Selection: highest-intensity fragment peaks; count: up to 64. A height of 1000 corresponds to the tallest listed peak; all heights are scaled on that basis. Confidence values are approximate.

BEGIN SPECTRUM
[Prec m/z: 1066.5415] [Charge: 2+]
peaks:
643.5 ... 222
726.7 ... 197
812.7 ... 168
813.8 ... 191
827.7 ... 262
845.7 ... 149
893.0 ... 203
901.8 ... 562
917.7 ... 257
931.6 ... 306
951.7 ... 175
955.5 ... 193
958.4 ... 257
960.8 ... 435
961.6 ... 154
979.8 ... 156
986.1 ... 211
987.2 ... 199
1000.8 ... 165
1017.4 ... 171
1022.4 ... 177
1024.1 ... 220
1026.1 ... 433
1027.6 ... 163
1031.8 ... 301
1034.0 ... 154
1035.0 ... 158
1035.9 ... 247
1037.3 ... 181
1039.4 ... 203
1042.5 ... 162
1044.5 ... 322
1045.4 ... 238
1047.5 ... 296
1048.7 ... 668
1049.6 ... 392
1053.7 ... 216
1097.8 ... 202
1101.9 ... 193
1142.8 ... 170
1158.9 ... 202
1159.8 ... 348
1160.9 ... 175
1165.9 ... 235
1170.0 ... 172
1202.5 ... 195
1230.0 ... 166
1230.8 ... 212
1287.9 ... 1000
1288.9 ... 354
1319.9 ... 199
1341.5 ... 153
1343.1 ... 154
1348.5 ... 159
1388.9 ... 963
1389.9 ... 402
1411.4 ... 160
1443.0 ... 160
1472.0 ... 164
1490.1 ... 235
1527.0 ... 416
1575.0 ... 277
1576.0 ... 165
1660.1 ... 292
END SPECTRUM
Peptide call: MAPAASGASSEAQAATSGLVGIGK (moderate)
Measured neutral mass: 2131.068 Da
Explained peaks: {"y12": 1101.9, "y15": 1388.9, "b11": 960.8, "b12": 1031.8, "b13": 1159.8, "b14": 1230.8, "b17": 1490.1, "b19": 1660.1, "b9-H2O": 726.7, "b13-NH3": 1142.8, "b17-H2O": 1472.0, "b10-H2O or y9-H2O": 813.8, "b11 13C": 961.6, "b13 13C": 1160.9, "y15 13C": 1389.9}

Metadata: Biological source: Selaginella moellendorffii. Conditions of this sample: run type: fraction series; material: green tissue; extract: native protein extract, size exclusion chromatography; fraction: SEC fraction 04. The proteins had been digested by trypsin. The instrument was Orbitrap Fusion Lumos. Low-resolution MS/MS; allow 0.5 m/z on fragment masses.